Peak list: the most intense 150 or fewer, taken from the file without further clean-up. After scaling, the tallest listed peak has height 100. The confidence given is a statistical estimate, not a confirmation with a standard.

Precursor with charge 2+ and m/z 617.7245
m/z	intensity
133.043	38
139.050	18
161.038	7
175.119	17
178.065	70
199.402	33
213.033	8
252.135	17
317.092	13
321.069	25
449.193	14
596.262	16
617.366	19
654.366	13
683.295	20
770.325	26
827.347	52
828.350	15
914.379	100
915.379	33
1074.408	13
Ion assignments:
133.043: a1
175.119: y1
321.069: b2
449.193: y3
596.262: y4
683.295: y5
770.325: y6
827.347: y7
828.350: y7 M+1
914.379: y8
915.379: y8 M+1
1074.408: y9
Peptide call: C(+57.02)C(+57.02)SGSSFC(+57.02)NR [99%]
Monoisotopic mass: 1233.4325 Da; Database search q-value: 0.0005; Source protein: UPAR/Ly6 domain-containing protein (Gm9513, A0ABK0LEM8); Location: 88-97; Organism: Rattus norvegicus; Observed mass: 1233.434 Da; Cleavage: one end was not made by the enzyme

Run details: Source species: Rattus norvegicus. Conditions of this sample: method: nanoLC-MS/MS, data-dependent acquisition, label-free. The protease here was trypsin.